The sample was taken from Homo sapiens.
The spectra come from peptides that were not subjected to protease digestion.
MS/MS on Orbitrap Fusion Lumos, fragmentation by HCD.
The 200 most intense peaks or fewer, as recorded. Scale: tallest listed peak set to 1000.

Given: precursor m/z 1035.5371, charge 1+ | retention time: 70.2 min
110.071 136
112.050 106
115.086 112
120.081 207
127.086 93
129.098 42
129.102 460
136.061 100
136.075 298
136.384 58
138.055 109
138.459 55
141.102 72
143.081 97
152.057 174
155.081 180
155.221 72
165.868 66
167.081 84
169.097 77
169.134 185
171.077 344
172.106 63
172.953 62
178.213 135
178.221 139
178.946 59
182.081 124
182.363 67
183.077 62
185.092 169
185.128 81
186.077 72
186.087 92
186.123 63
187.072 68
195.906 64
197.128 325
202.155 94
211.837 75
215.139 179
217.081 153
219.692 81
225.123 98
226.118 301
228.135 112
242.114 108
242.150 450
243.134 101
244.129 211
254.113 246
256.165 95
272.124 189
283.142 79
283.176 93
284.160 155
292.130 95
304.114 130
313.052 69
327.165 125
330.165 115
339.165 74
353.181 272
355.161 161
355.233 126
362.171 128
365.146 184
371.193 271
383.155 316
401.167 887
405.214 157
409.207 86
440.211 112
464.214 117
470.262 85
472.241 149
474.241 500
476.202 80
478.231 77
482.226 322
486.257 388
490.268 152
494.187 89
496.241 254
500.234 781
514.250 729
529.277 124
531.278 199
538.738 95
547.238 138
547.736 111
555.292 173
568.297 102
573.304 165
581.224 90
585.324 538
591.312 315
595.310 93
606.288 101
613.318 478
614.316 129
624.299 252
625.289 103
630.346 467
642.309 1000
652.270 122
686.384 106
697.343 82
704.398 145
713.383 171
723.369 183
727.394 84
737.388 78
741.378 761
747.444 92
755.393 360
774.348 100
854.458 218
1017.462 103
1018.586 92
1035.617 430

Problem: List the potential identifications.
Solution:
- VPSSELQIY | 99%

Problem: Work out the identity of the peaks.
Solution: y1 182.081 | b2 197.128 | b3 284.160 | b4 371.193 | b5 500.234 | b6 613.318 | b7 741.378 | b8 854.458 | y3-H2O 405.214 | b4-H2O 353.181 | b5-H2O 482.226 | b6-H2O 595.310 | b7-H2O 723.369 | a2 169.134 | a3 256.165 | a5 472.241 | a6 585.324 | a7 713.383 | internal-PSS-H2O 254.113 | internal-PSS 272.124 | internal-SSE 304.114 | internal-SEL 330.165 | internal-LQI 355.233 | internal-PSSE 401.167 | internal-PSSEL 514.250 | internal-PSSELQ 642.309 | imm Y 136.075

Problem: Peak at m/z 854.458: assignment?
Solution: m/z 854.458 is due to b8, that is, the first 8 residues (VPSSELQI), charge 1+.

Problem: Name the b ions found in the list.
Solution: b2, b3, b4, b5, b6, b7 and b8.